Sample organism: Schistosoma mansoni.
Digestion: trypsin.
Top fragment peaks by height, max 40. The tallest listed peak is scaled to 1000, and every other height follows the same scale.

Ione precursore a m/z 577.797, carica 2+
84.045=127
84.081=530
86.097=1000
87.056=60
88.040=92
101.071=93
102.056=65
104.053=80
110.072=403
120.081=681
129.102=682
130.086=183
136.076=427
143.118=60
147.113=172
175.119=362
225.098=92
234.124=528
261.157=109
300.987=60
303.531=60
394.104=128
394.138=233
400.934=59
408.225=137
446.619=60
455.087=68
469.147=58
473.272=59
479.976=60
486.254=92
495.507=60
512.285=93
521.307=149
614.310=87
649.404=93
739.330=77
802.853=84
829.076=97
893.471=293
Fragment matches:
- y(1) +K, 147.113
- y(2) +N, 261.157
- y(3) +F, 408.225
- y(4) +L, 521.307
- y(5) +K, 649.404
- y(7) +DE, 893.471
- y(1)-H2O, 129.102
- y(1)-NH3, 130.086
- a(1), 87.056
- a(2), 234.124
- int. DEKL, 486.254
- immonium E-H2O, 84.045
- immonium K-NH3, 84.081
- immonium L/I, 86.097
- immonium D, 88.040
- immonium E, 102.056
- immonium F, 120.081
Likeliest peptide: NFDEKLFNK (99%)
Mods: none | Calculated monoisotopic mass: 1153.5768 Da | Explained intensity: 64% | Bonds covered: 6 of 8 | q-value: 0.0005 | Observed mass: 1153.579 Da | Stretches of unproven order: N1-F2, D3-E4